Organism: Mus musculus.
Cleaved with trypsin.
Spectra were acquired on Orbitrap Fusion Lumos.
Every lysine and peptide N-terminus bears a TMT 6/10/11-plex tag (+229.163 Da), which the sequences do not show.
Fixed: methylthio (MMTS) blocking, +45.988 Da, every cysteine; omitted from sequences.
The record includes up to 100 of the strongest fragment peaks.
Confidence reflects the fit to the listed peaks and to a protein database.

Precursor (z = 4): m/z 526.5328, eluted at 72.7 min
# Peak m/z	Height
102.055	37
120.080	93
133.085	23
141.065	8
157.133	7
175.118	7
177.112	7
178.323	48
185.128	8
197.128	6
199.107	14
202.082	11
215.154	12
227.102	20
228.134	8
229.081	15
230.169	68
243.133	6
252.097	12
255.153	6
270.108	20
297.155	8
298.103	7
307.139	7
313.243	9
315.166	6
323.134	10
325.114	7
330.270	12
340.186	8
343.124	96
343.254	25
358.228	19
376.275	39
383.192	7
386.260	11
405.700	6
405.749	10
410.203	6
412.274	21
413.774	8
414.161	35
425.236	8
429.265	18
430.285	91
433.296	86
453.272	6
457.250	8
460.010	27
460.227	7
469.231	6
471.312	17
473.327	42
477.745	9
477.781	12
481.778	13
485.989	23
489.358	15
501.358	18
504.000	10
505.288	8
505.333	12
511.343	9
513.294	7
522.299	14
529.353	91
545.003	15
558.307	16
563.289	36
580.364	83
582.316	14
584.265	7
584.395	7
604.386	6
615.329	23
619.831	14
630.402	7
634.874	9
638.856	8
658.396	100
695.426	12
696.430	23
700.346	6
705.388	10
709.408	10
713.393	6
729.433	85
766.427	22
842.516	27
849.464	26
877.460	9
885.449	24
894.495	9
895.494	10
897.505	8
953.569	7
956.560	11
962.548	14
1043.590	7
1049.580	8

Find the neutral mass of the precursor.
Take the m/z, subtract 1.00728, multiply what remains by 4, and you get 2102.102 Da.

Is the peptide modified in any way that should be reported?
Yes, the peptide bears phosphorylation on T10.

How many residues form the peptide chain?
The peptide is 15 residues long.

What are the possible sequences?
LSVEALNSLT(ph)GEFKG 99%

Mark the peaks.
102.06 -> E immonium; 120.08 -> F immonium; 157.13 -> int(AL-CO); 185.13 -> int(AL); 202.08 -> int(NS); 228.13 -> int(LN); 230.17 -> whole tag; 297.16 -> int(LNS-H2O); 315.17 -> int(LNS); 343.25 -> b1; 412.27 -> b2-H2O; 425.24 -> y6-H3PO4^2; 430.29 -> b2; 433.30 -> y2; 481.78 -> y7-H3PO4^2; 501.36 -> a3; 505.33 -> int(FK); 511.34 -> b3-H2O; 529.35 -> b3; 580.36 -> y3; 582.32 -> y9-H3PO4^2; 630.40 -> a4; 638.86 -> y10-H3PO4^2; 658.40 -> b4; 709.41 -> y4; 729.43 -> b5; 766.43 -> y5; 842.52 -> b6; 849.46 -> y6-H3PO4; 956.56 -> b7; 962.55 -> y7-H3PO4; 1043.59 -> b8; 1049.58 -> y8-H3PO4

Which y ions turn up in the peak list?
y2, y3, y4 and y5.

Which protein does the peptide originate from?
Creatine kinase M-type (Ckm, P07310), residues 157 to 171.

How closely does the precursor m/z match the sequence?
-2.2 ppm, based on a calculated m/z of 526.5339.